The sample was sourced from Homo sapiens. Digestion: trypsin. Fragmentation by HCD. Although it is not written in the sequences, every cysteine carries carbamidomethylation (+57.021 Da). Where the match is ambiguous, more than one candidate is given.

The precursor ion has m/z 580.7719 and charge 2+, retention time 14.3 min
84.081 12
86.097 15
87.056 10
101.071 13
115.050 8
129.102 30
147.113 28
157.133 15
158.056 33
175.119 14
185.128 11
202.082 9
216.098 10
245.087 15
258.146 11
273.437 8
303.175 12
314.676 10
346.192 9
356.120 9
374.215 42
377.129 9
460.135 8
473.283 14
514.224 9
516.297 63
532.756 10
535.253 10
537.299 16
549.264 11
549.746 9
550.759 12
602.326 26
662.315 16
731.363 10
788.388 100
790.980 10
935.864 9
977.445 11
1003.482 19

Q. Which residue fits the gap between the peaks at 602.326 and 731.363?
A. The peaks are 129.037 apart, matching glutamate (E) with residue mass 129.043.

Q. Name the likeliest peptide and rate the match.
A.
1) (carb)-NSQGEEVAQR, fairly confident

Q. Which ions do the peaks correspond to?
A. 788.39 -> y7, 374.22 -> y3, 158.06 -> b1, 602.33 -> y5, 1003.48 -> y9, 245.09 -> b2, 473.28 -> y4, 175.12 -> y1, 101.07 -> imm(Q), 303.18 -> y2, 87.06 -> imm(N), 216.10 -> internal SQ, 731.36 -> y6, 356.12 -> b3-NH3

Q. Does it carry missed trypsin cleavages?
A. Count: 0.